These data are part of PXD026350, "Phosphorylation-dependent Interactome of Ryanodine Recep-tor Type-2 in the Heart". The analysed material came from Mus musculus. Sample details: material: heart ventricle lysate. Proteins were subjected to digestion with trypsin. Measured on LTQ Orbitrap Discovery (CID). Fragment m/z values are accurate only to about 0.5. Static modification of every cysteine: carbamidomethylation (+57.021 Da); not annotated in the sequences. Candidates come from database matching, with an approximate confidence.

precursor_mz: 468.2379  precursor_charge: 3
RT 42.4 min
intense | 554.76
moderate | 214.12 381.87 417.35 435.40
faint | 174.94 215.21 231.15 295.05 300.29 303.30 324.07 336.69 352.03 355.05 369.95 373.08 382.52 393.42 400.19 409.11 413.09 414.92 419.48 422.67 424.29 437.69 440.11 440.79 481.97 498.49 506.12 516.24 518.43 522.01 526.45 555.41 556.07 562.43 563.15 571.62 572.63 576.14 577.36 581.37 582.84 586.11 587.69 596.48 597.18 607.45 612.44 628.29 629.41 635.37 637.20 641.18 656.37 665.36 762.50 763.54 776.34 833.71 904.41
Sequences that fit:
#1 FM[Oxidation]GFAAPFTNKR (99%)
Chemical formula: C65H95N17O16S | Calculated mass: 1401.6863 Da | Error: +3.9 ppm | Share of listed intensity explained: 50% | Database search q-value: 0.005 | Protein: Coenzyme Q-binding protein COQ10 homolog B, mitochondrial (Coq10a, E9Q3H6) | Location: 75-86 | Protein's organism: Mus musculus | Observed mass: 1401.692 Da | Specificity: one end was not made by the enzyme
Marked peaks:
  303.30 y2
  665.36 y5
  762.50 y6
  381.87 y6++
  904.41 y8
  554.76 y10++
  628.29 y11++
  295.05 b2
  352.03 b3
  641.18 b6
  400.19 y3-NH3
  324.07 a3
  417.35 y7++ or y3
  763.54 y6 iso1